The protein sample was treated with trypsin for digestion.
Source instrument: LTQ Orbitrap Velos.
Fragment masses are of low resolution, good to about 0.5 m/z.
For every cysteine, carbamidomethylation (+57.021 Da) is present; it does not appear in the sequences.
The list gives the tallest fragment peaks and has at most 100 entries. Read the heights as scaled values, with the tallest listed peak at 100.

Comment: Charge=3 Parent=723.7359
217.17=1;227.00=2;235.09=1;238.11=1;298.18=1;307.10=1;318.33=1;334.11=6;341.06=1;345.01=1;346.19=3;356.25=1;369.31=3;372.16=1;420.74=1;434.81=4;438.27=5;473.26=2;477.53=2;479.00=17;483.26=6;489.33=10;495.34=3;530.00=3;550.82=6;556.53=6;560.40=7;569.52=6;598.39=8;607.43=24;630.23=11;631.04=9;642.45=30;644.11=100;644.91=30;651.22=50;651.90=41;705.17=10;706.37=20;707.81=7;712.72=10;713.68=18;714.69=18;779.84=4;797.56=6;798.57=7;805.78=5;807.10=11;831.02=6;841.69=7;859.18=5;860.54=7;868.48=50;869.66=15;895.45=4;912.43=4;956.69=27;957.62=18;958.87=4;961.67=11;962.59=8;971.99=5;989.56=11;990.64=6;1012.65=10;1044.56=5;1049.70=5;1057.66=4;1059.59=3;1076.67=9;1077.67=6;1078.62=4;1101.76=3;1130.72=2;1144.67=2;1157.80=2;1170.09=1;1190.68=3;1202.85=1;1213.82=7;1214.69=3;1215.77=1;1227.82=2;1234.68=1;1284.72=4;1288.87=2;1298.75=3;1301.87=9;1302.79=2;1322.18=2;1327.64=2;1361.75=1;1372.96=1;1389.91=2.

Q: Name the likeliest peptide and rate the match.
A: RLEVEGLAPFTPIDAATLQK [almost certain]

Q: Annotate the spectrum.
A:
  489.33 y4
  560.40 y5
  956.69 y9
  479.00 y9 2+
  1057.66 y10
  1301.87 y12
  651.22 y12 2+
  797.56 b7
  868.48 b8
  434.81 b8 2+
  483.26 b9 2+
  1213.82 b11
  607.43 b11 2+
  712.72 b13 2+
  1284.72 y12-NH3
  642.45 y12-H2O 2+
  869.66 b8 isotope
  957.62 y9 isotope
  1214.69 b11 isotope
  1302.79 y12 isotope